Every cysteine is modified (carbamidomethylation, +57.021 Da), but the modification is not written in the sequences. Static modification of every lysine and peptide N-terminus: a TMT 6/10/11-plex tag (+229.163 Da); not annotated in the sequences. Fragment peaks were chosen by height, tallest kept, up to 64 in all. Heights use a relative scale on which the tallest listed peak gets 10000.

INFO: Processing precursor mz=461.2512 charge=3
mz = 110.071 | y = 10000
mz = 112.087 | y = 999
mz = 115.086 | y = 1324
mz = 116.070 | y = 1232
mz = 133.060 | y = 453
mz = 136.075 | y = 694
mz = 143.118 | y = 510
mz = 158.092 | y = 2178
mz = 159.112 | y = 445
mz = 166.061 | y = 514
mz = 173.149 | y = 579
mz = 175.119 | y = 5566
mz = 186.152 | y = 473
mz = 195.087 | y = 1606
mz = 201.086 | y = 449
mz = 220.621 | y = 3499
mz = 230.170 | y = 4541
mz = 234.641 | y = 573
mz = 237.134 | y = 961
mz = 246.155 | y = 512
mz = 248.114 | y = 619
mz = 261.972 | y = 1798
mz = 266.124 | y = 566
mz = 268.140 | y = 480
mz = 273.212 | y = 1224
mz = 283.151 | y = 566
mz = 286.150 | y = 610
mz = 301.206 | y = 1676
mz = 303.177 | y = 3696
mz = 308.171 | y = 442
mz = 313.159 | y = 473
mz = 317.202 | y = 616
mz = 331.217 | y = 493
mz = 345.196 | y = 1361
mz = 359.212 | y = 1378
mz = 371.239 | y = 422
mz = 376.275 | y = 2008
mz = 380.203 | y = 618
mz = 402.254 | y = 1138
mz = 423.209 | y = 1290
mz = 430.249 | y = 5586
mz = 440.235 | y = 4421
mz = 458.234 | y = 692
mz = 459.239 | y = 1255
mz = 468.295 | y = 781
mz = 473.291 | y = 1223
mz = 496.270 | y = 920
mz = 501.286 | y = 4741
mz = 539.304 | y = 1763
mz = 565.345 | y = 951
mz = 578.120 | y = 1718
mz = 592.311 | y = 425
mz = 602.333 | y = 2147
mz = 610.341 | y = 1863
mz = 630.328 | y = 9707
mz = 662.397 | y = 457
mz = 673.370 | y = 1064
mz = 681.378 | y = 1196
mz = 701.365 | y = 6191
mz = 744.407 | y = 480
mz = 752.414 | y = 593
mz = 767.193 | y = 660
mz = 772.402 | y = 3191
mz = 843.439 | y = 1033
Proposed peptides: {"AEAEAAAVHGAR": 0.99}
Modifications: only the fixed ones | Calculated mass: 1380.7313 Da | Error: +0.4 ppm | Explained intensity: 77% | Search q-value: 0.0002 | Protein match: RNA-binding protein 26 (RBM26, Q5T8P6) | Order taken from the database: none
What each peak is:
175.119	y1
246.155	y2
303.177	y3
440.235	y4
220.621	y4^2+
539.304	y5
610.341	y6
681.378	y7
752.414	y8
301.206	b1
430.249	b2
501.286	b3
630.328	b4
701.365	b5
772.402	b6
843.439	b7
158.092	y1-NH3
286.150	y3-NH3
423.209	y4-NH3
273.212	a1
402.254	a2
473.291	a3
602.333	a4
673.370	a5
744.407	a6
195.087	int. HG
201.086	int. EA
237.134	int. VH
266.124	int. HGA
308.171	int. AVH
110.071	immonium H
112.087	immonium R-NH3
230.170	intact tag

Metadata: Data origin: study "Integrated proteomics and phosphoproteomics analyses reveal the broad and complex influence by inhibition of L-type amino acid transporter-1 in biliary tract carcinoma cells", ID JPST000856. Sample organism: Homo sapiens. The sample: strain: KKU-055; material: biliary tract cancer cells; extract: whole proteome. The peptides come from proteins digested with trypsin. The data come from Q Exactive.